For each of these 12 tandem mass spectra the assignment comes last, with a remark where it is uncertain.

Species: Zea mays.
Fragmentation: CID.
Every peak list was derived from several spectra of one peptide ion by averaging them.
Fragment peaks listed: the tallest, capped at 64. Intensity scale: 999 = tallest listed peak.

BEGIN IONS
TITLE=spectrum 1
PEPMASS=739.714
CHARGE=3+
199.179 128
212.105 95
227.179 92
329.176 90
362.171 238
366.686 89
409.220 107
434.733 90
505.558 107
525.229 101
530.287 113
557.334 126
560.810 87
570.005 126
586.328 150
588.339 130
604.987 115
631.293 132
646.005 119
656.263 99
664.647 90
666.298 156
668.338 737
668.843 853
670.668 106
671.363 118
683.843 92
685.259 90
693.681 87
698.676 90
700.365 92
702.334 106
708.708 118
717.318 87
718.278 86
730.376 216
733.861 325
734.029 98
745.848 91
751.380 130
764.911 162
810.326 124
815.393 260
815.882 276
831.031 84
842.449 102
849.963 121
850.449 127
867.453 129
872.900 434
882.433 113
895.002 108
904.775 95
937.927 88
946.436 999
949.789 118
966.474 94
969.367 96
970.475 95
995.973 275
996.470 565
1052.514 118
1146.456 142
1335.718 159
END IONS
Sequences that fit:
#1 LLVFDYMPNGSLHSFLHAR: very high, 99%
Stretches of unproven order: P8-L12, S14-R19
Peak annotations: y6 (730.376), y7 (867.453), y12^2 (668.338), y13^2 (733.861), y14^2 (815.393), y15^2 (872.900), y16^2 (946.436), y16^3 (631.293), y17^2 (995.973), y18^2 (1052.514), b2 (227.179), b5 (588.339), b6 (751.380), b7 (882.433), y7-17 (850.449), y16-17^2 (937.927), a2 (199.179), precursor-17^3 (734.029), PN internal (212.105), VFD internal (362.171), VFDY internal (525.229), y12^2 iso1 (668.843), y14^2 iso1 (815.882), y17^2 iso1 (996.470)

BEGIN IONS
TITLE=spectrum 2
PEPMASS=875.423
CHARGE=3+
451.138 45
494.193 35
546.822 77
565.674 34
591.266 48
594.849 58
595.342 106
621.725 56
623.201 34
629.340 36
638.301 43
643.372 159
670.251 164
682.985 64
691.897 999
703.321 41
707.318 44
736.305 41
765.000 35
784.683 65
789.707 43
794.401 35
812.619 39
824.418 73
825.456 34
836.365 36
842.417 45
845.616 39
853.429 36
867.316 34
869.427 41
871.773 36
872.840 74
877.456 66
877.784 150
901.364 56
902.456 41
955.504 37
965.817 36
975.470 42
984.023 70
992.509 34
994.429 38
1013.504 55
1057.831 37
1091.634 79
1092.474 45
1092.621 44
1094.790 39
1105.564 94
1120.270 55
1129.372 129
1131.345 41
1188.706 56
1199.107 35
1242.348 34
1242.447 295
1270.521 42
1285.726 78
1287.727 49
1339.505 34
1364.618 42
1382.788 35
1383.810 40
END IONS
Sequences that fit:
#1 [+42.0106]-MESHN[+0.9840]GEADDLPPPPPLAAGVEPLK: low, 60%
#2 something else: low, 40%
Peak annotations: y11 (1091.634), y12^2 (594.849), y13 (1285.726), y13^2 (643.372), y14 (1382.788), y14^2 (691.897), b10 (1129.372), b11 (1242.447), b11^2 (621.725), b12 (1339.505), b12^2 (670.251), y11 iso1 (1092.621), y14 iso1 (1383.810)

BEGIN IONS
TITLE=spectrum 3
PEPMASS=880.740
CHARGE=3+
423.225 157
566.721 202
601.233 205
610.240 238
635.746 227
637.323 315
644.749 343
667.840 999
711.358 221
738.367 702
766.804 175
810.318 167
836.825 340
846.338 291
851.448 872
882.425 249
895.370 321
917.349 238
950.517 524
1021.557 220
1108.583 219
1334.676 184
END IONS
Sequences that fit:
#1 M[+15.9949]DFHC[+57.0215]PLSQSSPESAVLTDVFTR: very high, 99%
Stretches of unproven order: M1-L7, S8-Q9, P12-E13, D19-V20, F21-R23
Peak annotations: y3 (423.225), y5 (637.323), y6 (738.367), y7 (851.448), y8 (950.517), y9 (1021.557), y10 (1108.583), y12 (1334.676), y12^2 (667.840), y13^2 (711.358), b7 (917.349), b9^2 (566.721), b10^2 (610.240), b13^2 (766.804), b14^2 (810.318), b16^2 (895.370), b10-18^2 (601.233), b11-18^2 (644.749), b15-18^2 (836.825)

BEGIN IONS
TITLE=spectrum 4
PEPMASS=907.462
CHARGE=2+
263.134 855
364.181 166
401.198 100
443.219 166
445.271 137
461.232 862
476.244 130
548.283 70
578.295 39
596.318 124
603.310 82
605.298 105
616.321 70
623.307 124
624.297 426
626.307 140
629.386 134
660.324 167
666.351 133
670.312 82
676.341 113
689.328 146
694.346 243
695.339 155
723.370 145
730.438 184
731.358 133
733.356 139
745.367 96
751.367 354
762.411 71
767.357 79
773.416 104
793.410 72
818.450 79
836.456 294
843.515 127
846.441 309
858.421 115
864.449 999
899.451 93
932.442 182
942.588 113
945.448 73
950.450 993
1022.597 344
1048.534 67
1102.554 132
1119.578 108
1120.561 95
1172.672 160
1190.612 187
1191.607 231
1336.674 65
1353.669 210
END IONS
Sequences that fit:
#1 LGSFAFAGLPSAAYPTPF: very high, 99%
Stretches of unproven order: L1-A5, P10-S11, P17-F18
Peak annotations: y2 (263.134), y3 (364.181), y4 (461.232), y5 (624.297), y6 (695.339), y9 (950.450), y11 (1120.561), y12 (1191.607), b5 (476.244), b6 (623.307), b7 (694.346), b8 (751.367), b9 (864.449), b11 (1048.534), b12 (1119.578), b13 (1190.612), b14 (1353.669), y4-18 (443.219), y9-18 (932.442), y11-18 (1102.554), b6-18 (605.298), b7-18 (676.341), b8-18 (733.356), b9-18 (846.441), a7 (666.351), a8 (723.370), a9 (836.456)

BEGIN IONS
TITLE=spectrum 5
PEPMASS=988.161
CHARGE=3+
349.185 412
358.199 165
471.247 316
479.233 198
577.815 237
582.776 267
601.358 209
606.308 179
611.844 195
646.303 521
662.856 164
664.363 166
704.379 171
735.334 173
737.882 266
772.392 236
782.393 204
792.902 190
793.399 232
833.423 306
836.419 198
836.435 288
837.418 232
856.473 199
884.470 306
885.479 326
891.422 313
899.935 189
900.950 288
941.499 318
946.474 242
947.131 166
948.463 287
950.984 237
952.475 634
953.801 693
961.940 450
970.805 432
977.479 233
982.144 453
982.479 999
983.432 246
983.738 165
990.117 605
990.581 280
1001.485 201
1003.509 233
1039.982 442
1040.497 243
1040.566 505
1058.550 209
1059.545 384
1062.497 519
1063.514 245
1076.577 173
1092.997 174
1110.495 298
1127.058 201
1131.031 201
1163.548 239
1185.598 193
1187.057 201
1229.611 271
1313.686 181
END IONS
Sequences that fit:
#1 LREDGSLIGVLSTDQSQTDNELLEMAK: high, 90%
Stretches of unproven order: L1-I8, L11-Q15, D19-N20, L22-E24, M25-K27
Peak annotations: y3 (349.185), y6 (704.379), y7 (833.423), y9 (1062.497), y10 (1163.548), y11^2 (646.303), y17^2 (961.940), y19^2 (1039.982), b8 (884.470), b9 (941.499), b9^2 (471.247), b10 (1040.566), b15^2 (792.902), b16^2 (836.435), b18^2 (950.984), b12-18^2 (611.844), b13-17^2 (662.856), a8 (856.473), precursor-18^3 (982.144), precursor-17^3 (982.479), b15^2 iso1 (793.399), b8 iso1 (885.479), y19^2 iso1 (1040.497), y9 iso1 (1063.514)

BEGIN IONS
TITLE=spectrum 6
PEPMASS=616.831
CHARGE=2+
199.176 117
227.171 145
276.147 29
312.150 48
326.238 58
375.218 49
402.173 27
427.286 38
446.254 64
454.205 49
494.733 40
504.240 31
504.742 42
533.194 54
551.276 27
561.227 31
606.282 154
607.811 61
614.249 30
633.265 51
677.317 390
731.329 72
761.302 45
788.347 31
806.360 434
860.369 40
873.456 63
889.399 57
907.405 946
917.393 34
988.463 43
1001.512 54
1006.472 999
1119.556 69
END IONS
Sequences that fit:
#1 LIVTEAC[+57.0215]AVEK: very high, 99%
Stretches of unproven order: E10-K11
Peak annotations: y2 (276.147), y3 (375.218), y4 (446.254), y5 (606.282), y6 (677.317), y7 (806.360), y8 (907.405), y8^2 (454.205), y9 (1006.472), y10 (1119.556), b2 (227.171), b3 (326.238), b4 (427.286), y7-18 (788.347), y8-18 (889.399), y9-18 (988.463), y9-18^2 (494.733), y10-18^2 (551.276), a2 (199.176), precursor-18^2 (607.811), AC[+57.0215]AV internal (402.173)

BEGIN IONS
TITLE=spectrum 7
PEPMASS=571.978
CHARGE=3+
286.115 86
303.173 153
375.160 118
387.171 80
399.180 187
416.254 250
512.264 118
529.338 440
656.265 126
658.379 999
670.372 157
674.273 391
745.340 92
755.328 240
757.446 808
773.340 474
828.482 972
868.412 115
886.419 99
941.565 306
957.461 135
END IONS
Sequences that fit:
#1 MATAPSDVLAVELLQR: very high, 99%
Stretches of unproven order: M1-A4, P5-D7, Q15-R16
Peak annotations: y2 (303.173), y3 (416.254), y4 (529.338), y5 (658.379), y6 (757.446), y7 (828.482), y8 (941.565), y12^2 (670.372), b4 (375.160), b7 (674.273), b8 (773.340), b9 (886.419), b10 (957.461), b3-18 (286.115), b7-18 (656.265), b8-18 (755.328), b9-18 (868.412), a8 (745.340), PSDV internal (399.180), PSDVL internal (512.264)

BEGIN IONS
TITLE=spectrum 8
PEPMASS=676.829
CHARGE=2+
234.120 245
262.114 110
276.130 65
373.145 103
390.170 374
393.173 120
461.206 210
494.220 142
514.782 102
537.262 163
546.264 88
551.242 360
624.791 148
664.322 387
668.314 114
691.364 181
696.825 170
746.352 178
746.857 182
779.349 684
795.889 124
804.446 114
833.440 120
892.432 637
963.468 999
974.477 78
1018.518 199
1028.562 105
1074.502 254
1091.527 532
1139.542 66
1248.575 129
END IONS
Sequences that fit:
#1 NFQALDLGTMDK: very high, 99%
Stretches of unproven order: N1-F2, M10-K12
Peak annotations: y3 (393.173), y4 (494.220), y5 (551.242), y6 (664.322), y7 (779.349), y8 (892.432), y9 (963.468), y10^2 (546.264), b2 (262.114), b3 (390.170), b4 (461.206), y10-18^2 (537.262), b3-17 (373.145), a2 (234.120), precursor-17^2 (668.314), FQ internal (276.130)

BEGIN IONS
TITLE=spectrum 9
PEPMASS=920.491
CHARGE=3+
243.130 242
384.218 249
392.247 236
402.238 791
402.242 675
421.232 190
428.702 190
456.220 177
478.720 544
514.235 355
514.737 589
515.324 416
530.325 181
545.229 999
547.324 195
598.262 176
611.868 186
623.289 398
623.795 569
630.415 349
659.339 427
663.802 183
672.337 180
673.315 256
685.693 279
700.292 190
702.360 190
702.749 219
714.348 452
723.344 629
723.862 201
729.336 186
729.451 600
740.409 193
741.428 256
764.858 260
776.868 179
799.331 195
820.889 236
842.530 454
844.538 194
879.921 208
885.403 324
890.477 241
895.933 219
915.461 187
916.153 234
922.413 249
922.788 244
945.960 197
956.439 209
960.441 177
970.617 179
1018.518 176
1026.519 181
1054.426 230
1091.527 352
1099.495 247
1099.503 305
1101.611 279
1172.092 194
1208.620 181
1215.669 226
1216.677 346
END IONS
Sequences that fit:
#1 PTAMGSPGSVAAAFVTVNMQLTLLQVR: high, 90%
Stretches of unproven order: P1-S6, P7-V10, A12-V17, M19-Q20, T22-L23, Q25-R27
Peak annotations: y3 (402.242), y4 (515.324), y6 (729.451), y7 (842.530), y9 (1101.611), y10 (1215.669), b6 (545.229), b10 (885.403), b11 (956.439)

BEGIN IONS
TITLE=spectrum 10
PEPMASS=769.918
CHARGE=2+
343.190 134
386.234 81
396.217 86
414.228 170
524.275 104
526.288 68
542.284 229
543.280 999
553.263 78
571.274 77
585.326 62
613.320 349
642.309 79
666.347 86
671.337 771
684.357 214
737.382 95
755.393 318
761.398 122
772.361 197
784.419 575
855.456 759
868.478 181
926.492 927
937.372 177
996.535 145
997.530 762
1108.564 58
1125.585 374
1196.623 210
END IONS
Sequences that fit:
#1 LSAAAQAAAIQPSSPR: very high, 99%
Stretches of unproven order: L1-A4, P12-R16
Peak annotations: y5 (543.280), y6 (671.337), y7 (784.419), y8 (855.456), y9 (926.492), y10 (997.530), y11 (1125.585), y12 (1196.623), b4 (343.190), b5 (414.228), b6 (542.284), b7 (613.320), b8 (684.357), b9 (755.393), b10 (868.478), b11 (996.535), y11-17 (1108.564), b5-18 (396.217), b6-18 (524.275), b8-18 (666.347), b9-18 (737.382), a5 (386.234), a7 (585.326), precursor-17^2 (761.398)

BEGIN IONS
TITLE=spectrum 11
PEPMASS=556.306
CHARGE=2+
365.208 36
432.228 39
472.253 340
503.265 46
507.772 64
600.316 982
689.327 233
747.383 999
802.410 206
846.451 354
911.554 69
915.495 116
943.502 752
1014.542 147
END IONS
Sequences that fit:
#1 PAPVFPAWAR: very high, 99%
Stretches of unproven order: W8-R10
Peak annotations: y3 (432.228), y4 (503.265), y5 (600.316), y6 (747.383), y7 (846.451), y8 (943.502), y8^2 (472.253), y9 (1014.542), y9^2 (507.772)

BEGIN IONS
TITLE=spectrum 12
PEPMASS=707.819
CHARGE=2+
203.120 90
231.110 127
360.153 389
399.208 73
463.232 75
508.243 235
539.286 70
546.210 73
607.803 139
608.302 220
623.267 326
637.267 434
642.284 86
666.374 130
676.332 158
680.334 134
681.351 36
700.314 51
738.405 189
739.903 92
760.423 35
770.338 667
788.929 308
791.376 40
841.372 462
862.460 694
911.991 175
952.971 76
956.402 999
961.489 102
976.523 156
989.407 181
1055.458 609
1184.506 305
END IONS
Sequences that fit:
#1 MVEVDAFDFEGR: very high, 99%
Stretches of unproven order: F9-R12
Peak annotations: y4 (508.243), y5 (623.267), y6 (770.338), y7 (841.372), y8 (956.402), y9 (1055.458), y10 (1184.506), y11^2 (642.284), b2 (231.110), b3 (360.153), a2 (203.120)